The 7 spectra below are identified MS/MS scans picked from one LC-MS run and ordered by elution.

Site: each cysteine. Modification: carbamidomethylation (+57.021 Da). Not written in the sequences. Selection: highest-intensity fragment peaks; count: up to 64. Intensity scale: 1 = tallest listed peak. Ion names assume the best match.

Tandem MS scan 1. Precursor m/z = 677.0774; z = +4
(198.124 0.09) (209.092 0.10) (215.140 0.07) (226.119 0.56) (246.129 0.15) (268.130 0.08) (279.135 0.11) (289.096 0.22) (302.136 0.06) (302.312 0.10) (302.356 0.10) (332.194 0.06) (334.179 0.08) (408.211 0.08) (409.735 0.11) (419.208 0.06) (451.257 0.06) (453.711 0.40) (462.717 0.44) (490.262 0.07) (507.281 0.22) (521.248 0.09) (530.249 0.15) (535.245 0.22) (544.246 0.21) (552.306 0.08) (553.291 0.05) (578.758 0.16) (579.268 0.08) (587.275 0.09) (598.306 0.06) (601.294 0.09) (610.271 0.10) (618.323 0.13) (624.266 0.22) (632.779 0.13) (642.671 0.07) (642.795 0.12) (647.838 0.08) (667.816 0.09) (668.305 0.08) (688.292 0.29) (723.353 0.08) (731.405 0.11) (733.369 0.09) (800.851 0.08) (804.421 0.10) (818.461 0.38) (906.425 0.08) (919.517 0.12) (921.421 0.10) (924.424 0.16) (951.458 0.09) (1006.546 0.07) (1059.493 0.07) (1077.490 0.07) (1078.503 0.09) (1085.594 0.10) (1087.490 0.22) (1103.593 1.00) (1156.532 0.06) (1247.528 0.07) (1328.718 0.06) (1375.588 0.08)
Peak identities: 198.124 (internal QP-CO); 215.140 (internal TL); 226.119 (internal QP); 289.096 (internal CQ); 408.211 (b4+); 409.735 (y8++); 419.208 (b8++); 451.257 (y9-H2O++); 453.711 (b9-H2O++); 462.717 (b9++); 507.281 (b5+); 535.245 (b10-H2O++); 544.246 (b10++); 552.306 (y11++); 624.266 (b11++); 688.292 (b12++); 723.353 (b7+); 800.851 (b14++); 818.461 (y8+); 906.425 (b9-H2O+); 919.517 (y9+); 924.424 (b9+); 1006.546 (y10+); 1059.493 (a10+); 1085.594 (y11-H2O+); 1087.490 (b10+); 1103.593 (y11+); 1247.528 (b11+); 1328.718 (y13+); 1375.588 (b12+)
Candidates: {"RGGHVTDNSYCQPQPSTPTLSATTK as its M+2 isotope": 0.99}
PTMs: only the fixed ones
Elemental formula: C112H179N35O41S
Backbone bonds with an ion: 12 of 24
Measured neutral mass: 2704.280 Da (M+2 peak)

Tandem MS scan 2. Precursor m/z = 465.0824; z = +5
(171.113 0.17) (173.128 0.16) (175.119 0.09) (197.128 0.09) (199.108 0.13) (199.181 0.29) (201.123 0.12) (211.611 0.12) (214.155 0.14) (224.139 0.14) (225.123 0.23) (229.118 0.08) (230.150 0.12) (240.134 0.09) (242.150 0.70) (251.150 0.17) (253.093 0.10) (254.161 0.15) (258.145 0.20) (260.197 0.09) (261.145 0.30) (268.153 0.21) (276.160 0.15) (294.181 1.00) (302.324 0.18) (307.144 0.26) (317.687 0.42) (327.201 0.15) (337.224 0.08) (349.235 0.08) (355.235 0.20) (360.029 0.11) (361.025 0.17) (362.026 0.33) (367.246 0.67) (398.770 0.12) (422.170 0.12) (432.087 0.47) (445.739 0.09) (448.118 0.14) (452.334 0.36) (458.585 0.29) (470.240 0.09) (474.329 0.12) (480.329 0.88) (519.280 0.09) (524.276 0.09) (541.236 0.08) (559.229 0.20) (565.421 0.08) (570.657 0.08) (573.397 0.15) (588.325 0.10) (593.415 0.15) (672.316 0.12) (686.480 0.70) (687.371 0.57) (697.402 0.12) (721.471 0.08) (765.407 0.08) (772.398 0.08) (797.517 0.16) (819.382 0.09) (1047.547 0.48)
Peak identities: 175.119 (b3-H2O++); 254.161 (b2+); 258.145 (y2-H2O+); 276.160 (y2+); 327.201 (internal PTK); 349.235 (b3-H2O+); 355.235 (internal ILQ); 367.246 (b3+); 452.334 (a4+); 458.585 (y12+++); 474.329 (b8++); 480.329 (b4+); 519.280 (y4+); 524.276 (y9++); 565.421 (a5+); 588.325 (y10++); 593.415 (b5+); 687.371 (y12++); 721.471 (b6+); 765.407 (y6+); 1047.547 (y9+)
Candidates: {"RPLILQLIPTKPGQFVKDEK as its M+1 isotope": 0.99}
PTMs: none
Elemental formula: C108H182N28O28
Backbone bonds with an ion: 11 of 19
Measured neutral mass: 2320.376 Da (M+1 peak)

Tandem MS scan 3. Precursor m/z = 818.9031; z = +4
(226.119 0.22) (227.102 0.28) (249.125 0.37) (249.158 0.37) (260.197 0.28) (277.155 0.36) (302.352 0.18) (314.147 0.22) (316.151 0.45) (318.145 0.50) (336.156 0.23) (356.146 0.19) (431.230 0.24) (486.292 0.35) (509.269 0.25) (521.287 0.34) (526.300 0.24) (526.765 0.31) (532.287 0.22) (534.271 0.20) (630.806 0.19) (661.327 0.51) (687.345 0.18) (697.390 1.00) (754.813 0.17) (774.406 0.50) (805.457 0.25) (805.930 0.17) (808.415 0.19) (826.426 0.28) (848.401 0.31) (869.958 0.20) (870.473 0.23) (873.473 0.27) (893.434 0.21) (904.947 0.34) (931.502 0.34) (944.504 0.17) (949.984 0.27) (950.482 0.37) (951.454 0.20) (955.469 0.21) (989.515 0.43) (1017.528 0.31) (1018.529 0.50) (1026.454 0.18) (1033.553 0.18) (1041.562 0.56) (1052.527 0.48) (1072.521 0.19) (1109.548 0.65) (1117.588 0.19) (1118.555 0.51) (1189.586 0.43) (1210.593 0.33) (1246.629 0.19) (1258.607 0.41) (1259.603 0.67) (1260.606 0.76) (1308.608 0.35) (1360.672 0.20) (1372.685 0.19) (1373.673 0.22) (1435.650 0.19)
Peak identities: 260.197 (y2+); 356.146 (internal PEE); 486.292 (y4+); 526.300 (b9++); 526.765 (y9++); 687.345 (y12++); 697.390 (y6+); 805.930 (b13++); 808.415 (y7-H2O+); 826.426 (y7+); 869.958 (b14++); 949.984 (b15++); 950.482 (b15++ isotope); 955.469 (y8+); 1033.553 (b9-H2O+); 1052.527 (y9+); 1109.548 (y10+); 1210.593 (y11+); 1373.673 (y12+)
Candidates: {"ITLDEITKHPWYIQCYTGPEEPNPELK as its M+1 isotope": 0.90}
PTMs: only the fixed ones
Elemental formula: C149H223N35O46S
Backbone bonds with an ion: 12 of 26
Measured neutral mass: 3271.583 Da (M+1 peak)

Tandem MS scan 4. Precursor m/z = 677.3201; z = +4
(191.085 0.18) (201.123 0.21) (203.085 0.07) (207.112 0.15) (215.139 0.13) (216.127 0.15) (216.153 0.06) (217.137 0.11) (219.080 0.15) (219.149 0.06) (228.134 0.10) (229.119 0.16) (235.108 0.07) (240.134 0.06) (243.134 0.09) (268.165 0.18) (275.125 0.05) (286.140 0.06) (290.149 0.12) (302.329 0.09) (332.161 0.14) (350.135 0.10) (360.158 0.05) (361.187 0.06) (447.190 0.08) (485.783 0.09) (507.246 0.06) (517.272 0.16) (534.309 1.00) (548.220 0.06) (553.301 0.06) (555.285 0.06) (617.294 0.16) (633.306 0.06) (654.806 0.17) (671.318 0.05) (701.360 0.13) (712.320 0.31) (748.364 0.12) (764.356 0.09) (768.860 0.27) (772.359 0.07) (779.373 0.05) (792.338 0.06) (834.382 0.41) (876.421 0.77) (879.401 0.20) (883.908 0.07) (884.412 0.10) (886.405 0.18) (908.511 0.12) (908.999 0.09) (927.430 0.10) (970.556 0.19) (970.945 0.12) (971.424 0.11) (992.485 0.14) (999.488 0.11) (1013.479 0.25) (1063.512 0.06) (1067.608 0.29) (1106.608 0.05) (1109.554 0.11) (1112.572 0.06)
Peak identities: 191.085 (a2+); 219.080 (b2+); 268.165 (b3-CH4SO+); 286.140 (internal DLG); 332.161 (b3+); 360.158 (internal MID); 447.190 (b4+); 507.246 (y8++); 517.272 (y4+); 553.301 (b6-CH4SO+); 617.294 (b6+); 654.806 (y11++); 712.320 (y12++); 764.356 (b7+); 768.860 (y13++); 779.373 (y6+); 834.382 (y14++); 876.421 (y7+); 883.908 (y15++); 884.412 (y15++ isotope); 927.430 (y16++); 970.945 (y17++); 1013.479 (y8+)
Candidates: {"M[Oxidation]AIDLGFSSVMIDASHHPFDENVR as its M+2 isotope": 0.99}
PTMs: oxidation on M1
Elemental formula: C117H178N32O38S2
Backbone bonds with an ion: 15 of 23
Measured neutral mass: 2705.251 Da (M+2 peak)

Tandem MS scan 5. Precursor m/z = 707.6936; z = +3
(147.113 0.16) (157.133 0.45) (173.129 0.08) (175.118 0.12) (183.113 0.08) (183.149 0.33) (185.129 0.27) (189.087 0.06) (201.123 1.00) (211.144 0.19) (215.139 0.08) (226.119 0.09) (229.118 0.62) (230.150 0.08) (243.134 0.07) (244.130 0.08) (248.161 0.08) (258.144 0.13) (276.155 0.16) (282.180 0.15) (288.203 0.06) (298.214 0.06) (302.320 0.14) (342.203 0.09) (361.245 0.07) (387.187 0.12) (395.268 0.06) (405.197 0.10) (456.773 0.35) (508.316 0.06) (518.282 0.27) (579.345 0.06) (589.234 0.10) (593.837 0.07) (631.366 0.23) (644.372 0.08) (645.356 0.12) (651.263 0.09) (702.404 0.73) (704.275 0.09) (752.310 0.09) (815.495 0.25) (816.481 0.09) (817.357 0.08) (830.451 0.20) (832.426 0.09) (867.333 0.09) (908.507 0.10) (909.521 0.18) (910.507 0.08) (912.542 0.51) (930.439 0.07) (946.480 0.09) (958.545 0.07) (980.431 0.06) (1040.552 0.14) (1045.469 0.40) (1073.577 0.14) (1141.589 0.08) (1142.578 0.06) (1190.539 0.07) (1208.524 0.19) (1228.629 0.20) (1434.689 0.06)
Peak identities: 147.113 (y1+); 157.133 (internal IA-CO); 183.149 (internal PI-CO); 185.129 (internal IA); 201.123 (a2+); 211.144 (internal PI); 215.139 (internal LE-CO); 229.118 (b2+); 230.150 (internal TK); 243.134 (internal LE); 258.144 (y2-H2O+); 276.155 (y2+); 282.180 (internal PIA); 298.214 (internal IAI); 342.203 (b3+); 387.187 (y3-H2O+); 395.268 (internal PIAI); 405.197 (y3+); 456.773 (y8++); 518.282 (y4+); 631.366 (y5+); 702.404 (y6+); 815.495 (y7+); 832.426 (y14++); 912.542 (y8+); 930.439 (b8+); 946.480 (y16++); 1045.469 (b9+); 1208.524 (b10+); 1434.689 (y12+)
Candidates: {"DLLDTKEDDYPIAILEEK as its M+1 isotope": 0.99}
PTMs: none
Elemental formula: C94H150N20O35
Backbone bonds with an ion: 14 of 17
Measured neutral mass: 2120.059 Da (M+1 peak)

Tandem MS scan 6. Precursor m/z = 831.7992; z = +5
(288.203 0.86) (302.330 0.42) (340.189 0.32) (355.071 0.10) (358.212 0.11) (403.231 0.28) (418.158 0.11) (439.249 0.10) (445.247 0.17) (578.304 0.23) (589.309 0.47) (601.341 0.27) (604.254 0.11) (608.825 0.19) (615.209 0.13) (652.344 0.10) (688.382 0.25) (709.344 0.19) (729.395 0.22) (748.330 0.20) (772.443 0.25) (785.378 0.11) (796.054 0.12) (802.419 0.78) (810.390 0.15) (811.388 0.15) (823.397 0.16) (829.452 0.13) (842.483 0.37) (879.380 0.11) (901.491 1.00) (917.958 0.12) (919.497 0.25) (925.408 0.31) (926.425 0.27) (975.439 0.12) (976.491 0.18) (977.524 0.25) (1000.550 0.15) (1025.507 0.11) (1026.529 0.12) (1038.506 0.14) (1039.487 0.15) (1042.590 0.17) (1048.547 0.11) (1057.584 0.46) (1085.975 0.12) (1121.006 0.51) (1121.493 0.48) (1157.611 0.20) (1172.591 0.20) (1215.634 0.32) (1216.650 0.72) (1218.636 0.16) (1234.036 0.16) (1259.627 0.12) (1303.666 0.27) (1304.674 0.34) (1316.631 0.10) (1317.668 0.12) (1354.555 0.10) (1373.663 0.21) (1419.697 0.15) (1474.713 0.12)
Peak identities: 288.203 (y2+); 340.189 (internal PEI); 403.231 (y3+); 578.304 (y10-NH3++); 589.309 (y4+); 604.254 (b11++); 688.382 (y5+); 748.330 (b7+); 785.378 (y6-NH3+); 802.419 (y6+); 901.491 (y7+); 975.439 (b19++); 1000.550 (y8+); 1057.584 (y9+); 1121.006 (b22++); 1172.591 (y10+); 1234.036 (b24++); 1259.627 (y11+); 1354.555 (b12+); 1373.663 (y13+); 1474.713 (y14+)
Candidates: {"AHDGMVHCLDAFGGKNPAAYGAPEIVTGGSDGVVNVWDIR as its M+2 isotope": 0.90}
PTMs: only the fixed ones
Elemental formula: C181H274N52O57S2
Backbone bonds with an ion: 18 of 39
Measured neutral mass: 4153.960 Da (M+2 peak)

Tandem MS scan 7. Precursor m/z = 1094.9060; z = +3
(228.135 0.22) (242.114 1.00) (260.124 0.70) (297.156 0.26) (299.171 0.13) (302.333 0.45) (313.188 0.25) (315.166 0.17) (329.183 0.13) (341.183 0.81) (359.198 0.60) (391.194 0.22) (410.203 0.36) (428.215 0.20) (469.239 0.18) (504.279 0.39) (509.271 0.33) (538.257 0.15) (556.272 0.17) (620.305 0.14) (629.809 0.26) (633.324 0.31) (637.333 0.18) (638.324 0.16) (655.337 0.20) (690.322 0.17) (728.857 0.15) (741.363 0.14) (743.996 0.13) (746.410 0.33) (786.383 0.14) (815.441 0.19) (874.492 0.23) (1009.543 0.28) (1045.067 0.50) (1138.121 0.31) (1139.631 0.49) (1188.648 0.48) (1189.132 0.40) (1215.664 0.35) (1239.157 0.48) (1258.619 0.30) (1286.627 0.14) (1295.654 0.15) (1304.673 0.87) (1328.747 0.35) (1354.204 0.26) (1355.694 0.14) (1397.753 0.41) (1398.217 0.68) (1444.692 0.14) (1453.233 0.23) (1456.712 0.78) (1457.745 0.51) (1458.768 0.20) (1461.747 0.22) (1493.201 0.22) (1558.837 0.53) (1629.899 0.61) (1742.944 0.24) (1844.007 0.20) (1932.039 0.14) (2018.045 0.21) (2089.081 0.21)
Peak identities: 228.135 (internal VQ); 242.114 (b3-H2O+); 260.124 (b3+); 297.156 (internal VQS-H2O); 315.166 (internal VQS); 329.183 (internal TVQ); 341.183 (b4-H2O+); 359.198 (b4+); 391.194 (y3+); 469.239 (b5-H2O+); 504.279 (y4+); 556.272 (b6-H2O+); 633.324 (y5+); 655.337 (b7-H2O+); 746.410 (y6+); 786.383 (b8-H2O+); 815.441 (y14++); 874.492 (y7+); 1009.543 (y18++); 1045.067 (y19++); 1138.121 (y21++); 1188.648 (y22++); 1215.664 (y10+); 1239.157 (y23++); 1295.654 (y24-H2O++); 1304.673 (y24++); 1328.747 (y11+); 1354.204 (y25++); 1397.753 (y26++); 1453.233 (y27-NH3++); 1461.747 (y27++); 1558.837 (y13+); 1629.899 (y14+); 1742.944 (y15+); 1844.007 (y16+); 2018.045 (y18+); 2089.081 (y19+)
Candidates: {"SATVQSVMTTSVASSTLATEINNLKLELSER as its M+2 isotope": 0.99}
PTMs: none
Elemental formula: C137H238N38O52S
Backbone bonds with an ion: 21 of 30
Measured neutral mass: 3281.696 Da (M+2 peak)

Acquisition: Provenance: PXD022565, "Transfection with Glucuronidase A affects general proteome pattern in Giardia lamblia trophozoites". The sample originates from Giardia duodenalis assemblage B. The digestion used trypsin. Which instrument and fragmentation? Q Exactive HF and HCD.